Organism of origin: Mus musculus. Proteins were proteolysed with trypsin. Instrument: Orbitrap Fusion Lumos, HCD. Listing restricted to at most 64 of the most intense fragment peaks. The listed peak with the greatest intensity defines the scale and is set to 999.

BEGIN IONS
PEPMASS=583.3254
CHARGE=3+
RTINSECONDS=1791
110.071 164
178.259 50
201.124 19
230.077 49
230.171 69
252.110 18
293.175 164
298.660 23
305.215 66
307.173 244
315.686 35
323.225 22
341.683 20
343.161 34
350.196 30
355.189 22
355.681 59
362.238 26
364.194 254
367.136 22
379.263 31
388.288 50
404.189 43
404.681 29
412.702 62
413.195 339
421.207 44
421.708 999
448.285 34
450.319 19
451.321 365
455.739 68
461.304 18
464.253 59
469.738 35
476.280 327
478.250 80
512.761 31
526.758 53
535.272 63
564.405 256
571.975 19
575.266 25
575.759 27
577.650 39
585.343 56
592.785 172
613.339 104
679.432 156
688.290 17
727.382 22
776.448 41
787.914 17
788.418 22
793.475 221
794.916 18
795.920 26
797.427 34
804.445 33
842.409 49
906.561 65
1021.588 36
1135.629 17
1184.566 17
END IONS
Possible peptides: {"[+304.2071]-GNHNDLNDLK[+304.2071]": 0.99}
Modifications: a TMTpro tag on the N-terminus and a TMTpro tag on K10; Calculated monoisotopic mass: 1746.9510 Da; Error: +1.9 ppm; Explained intensity: 82%; Order not shown by the fragments: none
Peak assignments: 110.071 = immonium H, 230.077 = ND internal, 252.110 = NH internal, 298.660 = b3-NH3²⁺, 305.215 = cleaved tag, 307.173 = b3²⁺, 343.161 = NDL internal, 355.189 = b4-H2O²⁺, 355.681 = b4-NH3²⁺, 362.238 = b1, 364.194 = b4²⁺, 367.136 = HND internal, 412.702 = b5-H2O²⁺, 413.195 = b5-NH3²⁺, 421.708 = b5²⁺, 448.285 = a2, 451.321 = y1, 469.738 = b6-NH3²⁺, 476.280 = b2, 478.250 = b6²⁺, 526.758 = b7-NH3²⁺, 535.272 = b7²⁺, 564.405 = y2, 577.650 = p-NH3³⁺, 585.343 = a3, 592.785 = b8²⁺, 613.339 = b3, 679.432 = y3, 727.382 = b4, 776.448 = y4-NH3, 793.475 = y4, 842.409 = b5, 906.561 = y5, 1021.588 = y6, 1135.629 = y7, 1184.566 = b8